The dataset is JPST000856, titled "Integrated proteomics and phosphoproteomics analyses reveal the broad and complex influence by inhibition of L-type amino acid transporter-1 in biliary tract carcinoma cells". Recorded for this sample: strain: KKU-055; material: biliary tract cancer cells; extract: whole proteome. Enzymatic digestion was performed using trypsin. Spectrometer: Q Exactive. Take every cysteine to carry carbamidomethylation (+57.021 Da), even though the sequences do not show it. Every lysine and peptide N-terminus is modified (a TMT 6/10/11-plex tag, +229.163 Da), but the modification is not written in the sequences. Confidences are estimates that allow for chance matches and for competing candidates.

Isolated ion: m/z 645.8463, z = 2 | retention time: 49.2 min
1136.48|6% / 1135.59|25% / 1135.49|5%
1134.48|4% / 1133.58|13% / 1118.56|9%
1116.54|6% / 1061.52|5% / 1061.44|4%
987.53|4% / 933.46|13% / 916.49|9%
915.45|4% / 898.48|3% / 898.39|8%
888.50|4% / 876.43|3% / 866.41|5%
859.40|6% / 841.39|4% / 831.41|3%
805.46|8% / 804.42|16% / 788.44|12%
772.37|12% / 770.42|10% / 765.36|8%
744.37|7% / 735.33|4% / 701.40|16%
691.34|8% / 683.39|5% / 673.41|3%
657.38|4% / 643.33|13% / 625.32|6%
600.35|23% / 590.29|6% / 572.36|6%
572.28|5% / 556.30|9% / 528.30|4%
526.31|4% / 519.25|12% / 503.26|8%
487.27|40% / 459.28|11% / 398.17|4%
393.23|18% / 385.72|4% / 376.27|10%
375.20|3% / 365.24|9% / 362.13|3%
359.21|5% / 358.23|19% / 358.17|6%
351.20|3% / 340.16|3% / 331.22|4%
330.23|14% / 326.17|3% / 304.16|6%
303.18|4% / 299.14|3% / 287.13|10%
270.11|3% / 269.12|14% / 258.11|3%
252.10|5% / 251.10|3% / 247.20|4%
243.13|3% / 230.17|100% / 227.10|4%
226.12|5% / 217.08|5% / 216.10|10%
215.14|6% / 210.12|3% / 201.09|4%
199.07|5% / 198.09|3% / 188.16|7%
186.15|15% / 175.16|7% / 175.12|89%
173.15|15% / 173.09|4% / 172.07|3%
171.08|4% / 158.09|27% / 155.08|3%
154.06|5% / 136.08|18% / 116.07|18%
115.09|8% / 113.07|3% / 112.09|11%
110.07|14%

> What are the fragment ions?
imm. R-NH3 at 112.09 | y1-NH3+ at 158.09 | y1+ at 175.12 | cleaved tag at 230.17 | y2-NH3+ at 287.13 | y2+ at 304.16 | a1+ at 330.23 | y3-NH3+ at 358.17 | b1+ at 358.23 | y3+ at 375.20 | a2+ at 459.28 | b2+ at 487.27 | y5-H2O+ at 572.28 | a3+ at 572.36 | y5+ at 590.29 | b3+ at 600.35 | a4+ at 673.41 | b4-H2O+ at 683.39 | y6+ at 691.34 | b4+ at 701.40 | b5-H2O+ at 770.42 | b5+ at 788.44 | y7+ at 804.42 | a6+ at 888.50 | b6-H2O+ at 898.48 | y8-H2O+ at 915.45 | b6+ at 916.49 | y8+ at 933.46 | b7+ at 987.53

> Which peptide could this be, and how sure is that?
QELTSQAER
Conf.: secure
Other candidates: -